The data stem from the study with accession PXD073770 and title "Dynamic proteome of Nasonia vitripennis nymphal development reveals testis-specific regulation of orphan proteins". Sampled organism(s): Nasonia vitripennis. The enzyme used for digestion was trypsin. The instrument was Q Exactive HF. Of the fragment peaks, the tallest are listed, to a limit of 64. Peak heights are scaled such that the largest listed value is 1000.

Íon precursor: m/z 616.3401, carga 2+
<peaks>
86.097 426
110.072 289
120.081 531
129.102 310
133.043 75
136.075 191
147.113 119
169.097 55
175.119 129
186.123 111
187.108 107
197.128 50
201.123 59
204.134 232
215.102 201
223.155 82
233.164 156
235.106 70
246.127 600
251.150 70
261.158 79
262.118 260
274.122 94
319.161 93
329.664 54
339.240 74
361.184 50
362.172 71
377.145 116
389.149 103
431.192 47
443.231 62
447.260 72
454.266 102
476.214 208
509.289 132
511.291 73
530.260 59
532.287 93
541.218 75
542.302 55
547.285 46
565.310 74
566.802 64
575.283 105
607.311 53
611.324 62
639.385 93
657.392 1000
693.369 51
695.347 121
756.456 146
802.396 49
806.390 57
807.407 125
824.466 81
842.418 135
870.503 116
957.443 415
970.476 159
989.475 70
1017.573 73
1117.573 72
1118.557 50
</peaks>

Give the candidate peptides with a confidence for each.
VDFNVPLKDGK
Assignment confidence: secure, 99%
Other possibilities: none

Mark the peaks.
657.392 = y6, 120.081 = Imm-F, 86.097 = Imm-L/I, 129.102 = y1-18, 262.118 = FN internal, 204.134 = y2, 476.214 = b4, 215.102 = b2, 756.456 = y7, 509.289 = y9^2+, 147.113 = y1, 870.503 = y8, 377.145 = DFN internal, 186.123 = y2-18, 187.108 = a2, 575.283 = b5, 454.266 = PLKD internal, 319.161 = y3, 639.385 = y6-18, 339.240 = PLK internal, 1017.573 = y9, 511.291 = PLKDG internal, 447.260 = y4, 362.172 = b3, 566.802 = y10^2+, 197.128 = VP internal, 361.184 = FNV internal, 547.285 = a5
Likely also present: C[Carbamidomethyl]IDFYTQQR (2+), giving 175.119 = y1, 274.122 = b2, 389.149 = b3, 532.287 = y4, 695.347 = y5, 842.418 = y6, 957.443 = y7